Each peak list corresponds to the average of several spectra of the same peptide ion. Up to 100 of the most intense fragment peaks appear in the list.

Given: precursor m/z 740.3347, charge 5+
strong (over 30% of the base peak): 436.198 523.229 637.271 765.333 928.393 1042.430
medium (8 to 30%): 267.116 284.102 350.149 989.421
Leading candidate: MYFLTAHHC[+57.0215]GMGTASTAASIVVYWNYQNSTC[+57.0215]R
Match confidence: 0.60
Competing matches: n/a
Assignments: y3 (436.198), y4 (523.229), y5 (637.271), y6 (765.333), y7 (928.393), y8 (1042.430), b19-H2O++ (989.421), a2 (267.116), internal-YW (350.149)

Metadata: The sample material stems from Escherichia coli. MS/MS fragmentation: HCD.